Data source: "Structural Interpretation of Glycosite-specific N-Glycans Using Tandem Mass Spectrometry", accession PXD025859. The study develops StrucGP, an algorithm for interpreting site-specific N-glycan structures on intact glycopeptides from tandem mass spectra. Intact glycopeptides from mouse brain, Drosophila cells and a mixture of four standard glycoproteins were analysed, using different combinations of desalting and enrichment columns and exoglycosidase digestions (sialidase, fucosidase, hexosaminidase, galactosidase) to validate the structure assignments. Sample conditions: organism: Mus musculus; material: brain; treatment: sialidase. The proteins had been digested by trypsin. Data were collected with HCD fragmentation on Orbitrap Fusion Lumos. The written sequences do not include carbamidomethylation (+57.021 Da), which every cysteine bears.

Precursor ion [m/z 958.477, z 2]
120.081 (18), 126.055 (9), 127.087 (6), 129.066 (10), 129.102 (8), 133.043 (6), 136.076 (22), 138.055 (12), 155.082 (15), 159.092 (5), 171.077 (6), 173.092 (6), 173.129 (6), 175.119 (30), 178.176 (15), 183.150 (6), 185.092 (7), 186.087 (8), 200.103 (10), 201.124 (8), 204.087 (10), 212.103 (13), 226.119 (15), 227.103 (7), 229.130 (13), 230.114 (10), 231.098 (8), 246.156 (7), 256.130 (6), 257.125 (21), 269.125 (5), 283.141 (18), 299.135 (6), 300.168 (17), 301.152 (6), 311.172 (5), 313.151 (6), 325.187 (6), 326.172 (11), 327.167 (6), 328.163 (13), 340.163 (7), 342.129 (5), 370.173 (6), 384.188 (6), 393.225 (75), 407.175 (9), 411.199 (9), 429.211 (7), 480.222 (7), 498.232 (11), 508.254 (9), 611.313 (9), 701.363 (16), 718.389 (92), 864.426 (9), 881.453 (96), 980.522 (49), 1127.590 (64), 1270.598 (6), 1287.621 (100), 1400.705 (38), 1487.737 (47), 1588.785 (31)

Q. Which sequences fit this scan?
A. GAAGATSLCFVYPLDFAR - 0.99

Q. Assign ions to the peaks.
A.
  120.081 imm. F
  129.066 b2
  133.043 imm. C(cam)
  136.076 imm. Y
  155.082 internal-AT-H2O
  173.092 internal-AT
  173.129 internal-SL-CO
  175.119 y1
  200.103 b3
  201.124 internal-SL
  212.103 internal-GAT-H2O
  229.130 y2-NH3
  230.114 internal-GAT
  246.156 y2
  257.125 b4
  300.168 a5
  301.152 internal-AGAT
  326.172 internal-PLD
  328.163 b5
  393.225 y3
  407.175 internal-CFV
  411.199 b6-H2O
  429.211 b6
  498.232 b7-H2O
  508.254 y4
  611.313 b8-H2O
  701.363 y6-NH3
  718.389 y6
  864.426 y7-NH3
  881.453 y7
  980.522 y8
  1127.590 y9
  1270.598 y10-NH3
  1287.621 y10
  1400.705 y11
  1487.737 y12
  1588.785 y13

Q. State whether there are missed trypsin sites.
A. None were missed.